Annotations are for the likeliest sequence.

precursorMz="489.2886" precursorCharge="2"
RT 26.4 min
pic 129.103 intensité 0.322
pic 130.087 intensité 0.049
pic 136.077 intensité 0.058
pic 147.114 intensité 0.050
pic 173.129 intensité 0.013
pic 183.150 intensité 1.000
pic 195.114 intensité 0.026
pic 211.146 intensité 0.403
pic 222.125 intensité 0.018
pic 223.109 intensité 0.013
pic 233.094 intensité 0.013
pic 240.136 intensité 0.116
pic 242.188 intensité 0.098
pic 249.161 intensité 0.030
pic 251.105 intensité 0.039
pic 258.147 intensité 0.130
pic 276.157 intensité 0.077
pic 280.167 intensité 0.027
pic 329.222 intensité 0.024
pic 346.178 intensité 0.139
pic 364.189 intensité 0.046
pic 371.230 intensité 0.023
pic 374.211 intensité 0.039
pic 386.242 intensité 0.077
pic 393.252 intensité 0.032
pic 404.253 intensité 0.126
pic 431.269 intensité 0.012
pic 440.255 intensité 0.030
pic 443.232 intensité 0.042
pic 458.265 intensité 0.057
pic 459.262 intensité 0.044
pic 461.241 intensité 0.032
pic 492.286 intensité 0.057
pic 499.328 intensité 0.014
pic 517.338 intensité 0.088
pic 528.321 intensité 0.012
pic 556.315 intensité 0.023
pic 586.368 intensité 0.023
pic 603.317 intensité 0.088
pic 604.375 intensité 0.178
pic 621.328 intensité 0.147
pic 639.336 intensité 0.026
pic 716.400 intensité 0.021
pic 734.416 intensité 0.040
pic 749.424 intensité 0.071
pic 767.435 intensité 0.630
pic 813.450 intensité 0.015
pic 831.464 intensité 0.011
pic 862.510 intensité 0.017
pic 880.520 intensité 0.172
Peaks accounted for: [(147.114, "y1 +K"), (276.157, "y2 +E"), (404.253, "y3 +K"), (517.338, "y4 +I"), (604.375, "y5 +S"), (767.435, "y6 +Y"), (880.520, "y7 +L"), (211.146, "b2 +PL"), (374.211, "b3 +Y"), (461.241, "b4 +S"), (831.464, "b7 +IKE"), (129.103, "y1-H2O"), (130.087, "y1-NH3"), (258.147, "y2-H2O"), (386.242, "y3-H2O"), (499.328, "y4-H2O"), (749.424, "y6-H2O"), (862.510, "y7-H2O"), (443.232, "b4-H2O"), (556.315, "b5-H2O"), (813.450, "b7-H2O"), (183.150, "a2"), (223.109, "internal YS-CO"), (233.094, "internal YS-H2O"), (242.188, "internal IK"), (251.105, "internal YS"), (329.222, "internal SIK"), (346.178, "internal LYS-H2O"), (364.189, "internal LYS"), (371.230, "internal IKE"), (458.265, "internal SIKE"), (492.286, "internal YSIK"), (136.077, "immonium Y")]
ID: PLYSIKEK
Assignment confidence: 0.99
Intensity explained: 85%
Bond coverage: 7 of 7
Species: Homo sapiens
Neutral mass: 976.563 Da

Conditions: Organism of origin: Homo sapiens. Precursors were fragmented using HCD.